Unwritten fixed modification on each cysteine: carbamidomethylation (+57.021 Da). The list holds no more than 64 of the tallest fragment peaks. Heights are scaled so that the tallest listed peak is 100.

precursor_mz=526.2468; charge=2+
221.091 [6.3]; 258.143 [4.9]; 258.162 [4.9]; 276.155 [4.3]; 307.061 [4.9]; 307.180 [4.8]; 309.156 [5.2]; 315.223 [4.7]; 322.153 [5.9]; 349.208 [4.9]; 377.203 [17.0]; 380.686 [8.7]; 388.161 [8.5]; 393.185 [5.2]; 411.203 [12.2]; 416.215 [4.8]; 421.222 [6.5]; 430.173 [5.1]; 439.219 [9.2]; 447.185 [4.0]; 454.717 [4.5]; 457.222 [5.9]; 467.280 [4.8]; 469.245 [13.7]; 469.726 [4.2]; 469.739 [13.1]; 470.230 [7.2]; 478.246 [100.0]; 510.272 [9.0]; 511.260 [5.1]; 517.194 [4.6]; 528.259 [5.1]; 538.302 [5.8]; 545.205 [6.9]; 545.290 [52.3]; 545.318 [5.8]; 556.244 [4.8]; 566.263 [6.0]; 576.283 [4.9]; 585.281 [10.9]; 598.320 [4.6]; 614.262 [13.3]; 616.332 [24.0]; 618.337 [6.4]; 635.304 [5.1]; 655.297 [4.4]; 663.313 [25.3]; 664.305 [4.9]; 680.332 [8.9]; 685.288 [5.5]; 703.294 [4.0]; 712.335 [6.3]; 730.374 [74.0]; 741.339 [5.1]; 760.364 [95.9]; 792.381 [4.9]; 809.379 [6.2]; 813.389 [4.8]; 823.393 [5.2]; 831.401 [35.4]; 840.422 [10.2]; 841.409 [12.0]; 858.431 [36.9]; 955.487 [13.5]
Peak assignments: [(276.16, "y2"), (439.22, "y3"), (576.28, "y4"), (663.31, "y5"), (760.36, "y6"), (380.69, "y6^2+"), (831.40, "y7"), (221.09, "b2"), (258.14, "y2-H2O"), (813.39, "y7-H2O"), (322.15, "int(PSH)"), (388.16, "int(SHY)"), (430.17, "int(HYE)"), (614.26, "int(PSHYE)")]
Putative peptide: GYAPSHYEK
Match probability: 99%
Intensity explained: 28% | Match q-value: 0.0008 | Neutral mass: 1050.479 Da | Residues whose order the peaks leave open: G1-Y2, E8-K9

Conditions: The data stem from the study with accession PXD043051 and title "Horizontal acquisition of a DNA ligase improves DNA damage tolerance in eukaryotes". Material from Adineta vaga was analysed. Experimental condition: material: whole animal soluble protein extract. Protease for the digest: trypsin. Instrument of acquisition: timsTOF Pro.